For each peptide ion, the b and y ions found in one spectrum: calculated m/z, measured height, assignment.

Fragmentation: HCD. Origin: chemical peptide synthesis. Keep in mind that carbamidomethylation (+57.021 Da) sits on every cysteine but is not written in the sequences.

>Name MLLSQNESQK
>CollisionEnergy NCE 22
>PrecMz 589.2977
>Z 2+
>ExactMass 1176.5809
	245.132 [100%] "b2"
	933.464 [98%] "y8"
	820.380 [88%] "y7"
	467.235 [45%] "y8 2+"
	358.216 [28%] "b3"
	733.348 [16%] "y6"
	523.777 [14%] "y9 2+"
	605.289 [14%] "y5"
	362.203 [10%] "y3"
	1046.548 [10%] "y9"
	147.113 [6%] "y1"
	445.248 [6%] "b4"
	491.246 [4%] "y4"
	573.307 [3%] "b5"
	816.392 [3%] "b7"
	1031.483 [3%] "b9"
	275.171 [2%] "y2"
	410.693 [2%] "y7 2+"
	687.349 [2%] "b6"
	367.177 [1%] "y6 2+"
	903.424 [1%] "b8"

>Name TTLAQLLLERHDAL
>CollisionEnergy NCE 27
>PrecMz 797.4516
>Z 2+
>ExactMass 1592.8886
	696.404 [100%] "y12 2+"
	731.904 [72%] "b13 2+"
	966.537 [55%] "y8"
	853.453 [54%] "y7"
	1079.621 [41%] "y9"
	611.326 [32%] "y5"
	740.369 [32%] "y6"
	1207.679 [29%] "y10"
	639.862 [24%] "y11 2+"
	1278.716 [24%] "y11"
	387.224 [16%] "b4"
	628.366 [16%] "b6"
	455.225 [14%] "y4"
	515.282 [14%] "b5"
	1139.678 [14%] "b10"
	316.187 [13%] "b3"
	638.872 [13%] "b11 2+"
	203.103 [12%] "b2"
	604.343 [9%] "y10 2+"
	746.928 [9%] "y13 2+"
	1391.801 [7%] "y12"
	540.314 [3%] "y9 2+"
	570.343 [3%] "b10 2+"
	318.166 [2%] "y3"
	983.577 [2%] "b9"
	1276.737 [2%] "b11"
	132.102 [1%] "y1"

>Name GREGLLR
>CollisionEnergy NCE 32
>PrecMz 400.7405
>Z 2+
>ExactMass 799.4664
	175.119 [100%] "y1"
	587.351 [80%] "y5"
	513.278 [77%] "b5"
	458.309 [57%] "y4"
	626.362 [47%] "b6"
	400.194 [17%] "b4"
	214.130 [14%] "b2"
	288.203 [11%] "y2"
	343.172 [7%] "b3"
	372.230 [7%] "y6 2+"

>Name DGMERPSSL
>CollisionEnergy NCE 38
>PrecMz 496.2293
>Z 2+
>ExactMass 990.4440
	688.362 [100%] "y6"
	132.102 [67%] "y1"
	819.403 [42%] "y7"
	559.320 [37%] "y5"
	876.424 [33%] "y8"
	173.056 [21%] "b2"
	219.134 [20%] "y2"
	403.219 [20%] "y4"
	589.240 [16%] "b5"
	860.357 [11%] "b8"
	773.325 [8%] "b7"

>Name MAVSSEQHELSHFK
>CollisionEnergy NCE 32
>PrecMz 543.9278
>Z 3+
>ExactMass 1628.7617
	664.815 [100%] "y11 2+"
	714.349 [77%] "y12 2+"
	203.085 [62%] "b2"
	749.868 [59%] "y13 2+"
	621.299 [31%] "y10 2+"
	294.181 [27%] "y2"
	897.458 [25%] "y7"
	760.399 [18%] "y6"
	518.272 [14%] "y4"
	631.356 [14%] "y5"
	147.113 [12%] "y1"
	431.240 [9%] "y3"
	577.783 [9%] "y9 2+"
	449.233 [8%] "y7 2+"
	1328.623 [7%] "y11"
	302.153 [6%] "b3"
	1025.516 [6%] "y8"
	1241.591 [5%] "y10"
	513.262 [4%] "y8 2+"
	1154.559 [4%] "y9"

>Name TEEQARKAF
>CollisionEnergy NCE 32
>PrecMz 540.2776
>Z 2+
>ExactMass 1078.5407
	849.458 [100%] "y7"
	231.098 [66%] "b2"
	457.738 [47%] "b8 2+"
	720.415 [44%] "y6"
	425.233 [35%] "y7 2+"
	592.357 [32%] "y5"
	489.754 [27%] "y8 2+"
	843.432 [17%] "b7"
	166.086 [14%] "y1"
	360.140 [11%] "b3"
	521.319 [11%] "y4"
	237.123 [10%] "y2"
	978.500 [9%] "y8"
	715.337 [8%] "b6"
	365.218 [6%] "y3"
	422.220 [6%] "b7 2+"
	360.711 [5%] "y6 2+"
	914.469 [5%] "b8"
	488.199 [3%] "b4"

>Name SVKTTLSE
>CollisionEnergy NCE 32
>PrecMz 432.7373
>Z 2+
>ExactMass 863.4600
	148.060 [100%] "y1"
	235.092 [79%] "y2"
	678.367 [32%] "y6"
	517.298 [14%] "b5"
	187.108 [13%] "b2"
	630.382 [12%] "b6"
	416.250 [5%] "b4"
	315.203 [3%] "b3"
	449.224 [2%] "y4"
	550.272 [2%] "y5"
	717.414 [2%] "b7"

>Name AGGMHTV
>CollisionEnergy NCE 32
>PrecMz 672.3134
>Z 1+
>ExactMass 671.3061
	454.187 [100%] "b5"
	555.234 [74%] "b6"
	356.193 [59%] "y3"
	186.087 [10%] "b3"
	219.134 [6%] "y2"
	544.255 [5%] "y5"
	317.128 [3%] "b4"
	487.233 [3%] "y4"
	601.276 [3%] "y6"

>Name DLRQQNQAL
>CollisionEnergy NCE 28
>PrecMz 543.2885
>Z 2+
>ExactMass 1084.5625
	442.223 [100%] "b7 2+"
	477.741 [66%] "b8 2+"
	883.438 [66%] "b7"
	755.379 [48%] "b6"
	203.139 [39%] "y2"
	641.337 [35%] "b5"
	378.193 [33%] "b6 2+"
	954.475 [27%] "b8"
	132.102 [26%] "y1"
	385.219 [17%] "b3"
	857.459 [11%] "y7"
	513.278 [10%] "b4"
	229.118 [9%] "b2"
	445.241 [5%] "y4"
	321.172 [4%] "b5 2+"
	331.198 [4%] "y3"

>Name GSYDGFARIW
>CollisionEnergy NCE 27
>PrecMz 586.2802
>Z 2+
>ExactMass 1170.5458
	749.409 [100%] "y6"
	864.436 [91%] "y7"
	545.319 [54%] "y4"
	692.388 [27%] "y5"
	205.097 [26%] "y1"
	967.463 [23%] "b9"
	854.379 [22%] "b8"
	474.282 [19%] "y3"
	514.253 [19%] "y8 2+"
	423.151 [16%] "b4"
	1027.500 [15%] "y8"
	318.181 [14%] "y2"
	145.061 [10%] "b2"
	308.124 [5%] "b3"
	427.693 [4%] "b8 2+"
	480.173 [3%] "b5"
	557.769 [2%] "y9 2+"
	627.241 [2%] "b6"
	698.278 [2%] "b7"

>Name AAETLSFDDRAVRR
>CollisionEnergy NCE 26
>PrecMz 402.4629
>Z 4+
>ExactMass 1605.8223
	561.294 [100%] "y9 2+"
	445.909 [70%] "y11 3+"
	143.081 [57%] "b2"
	488.923 [57%] "y12 3+"
	512.602 [43%] "y13 3+"
	617.836 [43%] "y10 2+"
	412.227 [38%] "y10 3+"
	374.532 [36%] "y9 3+"
	386.730 [32%] "y6 2+"
	668.360 [30%] "y11 2+"
	517.778 [21%] "y8 2+"
	175.119 [19%] "y1"
	329.217 [15%] "y5 2+"
	258.156 [13%] "y6 3+"
	345.521 [6%] "y8 3+"
	444.244 [6%] "y7 2+"
	732.881 [4%] "y12 2+"